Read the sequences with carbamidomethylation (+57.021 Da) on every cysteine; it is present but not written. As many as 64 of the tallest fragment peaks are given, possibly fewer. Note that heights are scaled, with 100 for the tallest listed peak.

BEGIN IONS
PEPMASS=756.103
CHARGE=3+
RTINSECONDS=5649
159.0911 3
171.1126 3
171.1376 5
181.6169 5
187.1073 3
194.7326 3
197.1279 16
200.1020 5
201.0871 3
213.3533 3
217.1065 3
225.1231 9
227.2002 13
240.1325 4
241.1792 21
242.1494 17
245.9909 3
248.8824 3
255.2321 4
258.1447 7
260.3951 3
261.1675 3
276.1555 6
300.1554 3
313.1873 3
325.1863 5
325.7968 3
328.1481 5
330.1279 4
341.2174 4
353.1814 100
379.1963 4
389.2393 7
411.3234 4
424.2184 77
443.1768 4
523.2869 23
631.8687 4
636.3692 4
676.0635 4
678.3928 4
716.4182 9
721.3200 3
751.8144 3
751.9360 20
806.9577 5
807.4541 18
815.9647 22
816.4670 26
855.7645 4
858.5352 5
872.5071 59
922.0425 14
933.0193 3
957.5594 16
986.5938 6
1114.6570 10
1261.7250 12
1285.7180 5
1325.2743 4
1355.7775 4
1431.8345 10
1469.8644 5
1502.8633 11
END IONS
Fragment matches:
* 276.1555 = y2 +EK
* 389.2393 = y3 +L
* 858.5352 = y7
* 986.5938 = y8 +Q
* 1114.6570 = y9 +Q
* 1261.7250 = y10 +F
* 1431.8345 = y12 +GI
* 716.4182 = y12^2
* 1502.8633 = y13 +A
* 751.9360 = y13^2
* 815.9647 = y14^2 +Q
* 872.5071 = y15^2 +I
* 922.0425 = y16^2 +V
* 957.5594 = y17^2 +A
* 225.1231 = b2 +(pyro)-QI
* 353.1814 = b3 +Q
* 424.2184 = b4 +A
* 523.2869 = b5 +V
* 636.3692 = b6 +I
* 258.1447 = y2-H2O
* 806.9577 = y14-H2O^2
* 807.4541 = y14-NH3^2
* 197.1279 = a2
* 325.1863 = a3
* 171.1126 = int(AV)
* 200.1020 = int(QA)
* 242.1494 = int(IQ)
* 313.1873 = int(IQA)
* 341.2174 = int(VIQ)
* 816.4670 = y14^2 isotope
First choice: (pyro)-QIQAVIQAGIFQQLRTVLEK
Certainty: 0.99
Mods: cyclisation to pyroglutamate on the N-terminus; Chemical formula: C103H172N28O29; Explained intensity: 78%; Bond coverage: 13 of 19; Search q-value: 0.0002; Protein match: Importin subunit alpha (Pen, P52295); Position in protein: 358-377; Protein's organism: Drosophila melanogaster

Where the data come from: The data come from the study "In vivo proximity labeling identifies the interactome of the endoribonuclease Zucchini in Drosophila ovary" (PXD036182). The sample analysed here came from Drosophila melanogaster. Experimental condition: material: ovary; extract: streptavidin-enriched biotinylated peptides. Cleavage enzyme: trypsin. These are HCD spectra acquired on Orbitrap Eclipse.